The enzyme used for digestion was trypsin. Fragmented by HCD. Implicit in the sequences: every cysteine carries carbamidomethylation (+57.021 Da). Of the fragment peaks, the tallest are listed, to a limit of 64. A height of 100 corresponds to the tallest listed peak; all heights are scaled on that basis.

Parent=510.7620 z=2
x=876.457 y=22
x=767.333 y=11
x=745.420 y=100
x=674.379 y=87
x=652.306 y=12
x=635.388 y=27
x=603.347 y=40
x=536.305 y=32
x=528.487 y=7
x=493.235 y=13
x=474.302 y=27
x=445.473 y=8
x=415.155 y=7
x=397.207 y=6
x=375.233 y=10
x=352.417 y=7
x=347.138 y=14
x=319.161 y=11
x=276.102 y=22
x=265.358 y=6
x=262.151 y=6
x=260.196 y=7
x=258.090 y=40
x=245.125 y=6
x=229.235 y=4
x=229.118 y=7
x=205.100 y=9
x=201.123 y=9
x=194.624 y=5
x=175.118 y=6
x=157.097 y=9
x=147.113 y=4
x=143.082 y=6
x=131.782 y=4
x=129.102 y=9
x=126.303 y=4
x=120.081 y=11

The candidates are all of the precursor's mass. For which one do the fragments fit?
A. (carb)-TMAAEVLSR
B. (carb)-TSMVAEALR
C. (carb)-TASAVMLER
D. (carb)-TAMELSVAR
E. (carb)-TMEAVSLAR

Final answer: A, (carb)-TMAAEVLSR.

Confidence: very high
Ion assignments:
175.118,y1 +R
262.151,y2 +S
375.233,y3 +L
474.302,y4 +V
603.347,y5 +E
674.379,y6 +A
745.420,y7 +A
876.457,y8 +M
276.102,b2 +(carb)-TM
347.138,b3 +A
245.125,y2-NH3
258.090,b2-H2O
143.082,internal AA
201.123,internal LS
229.118,internal EV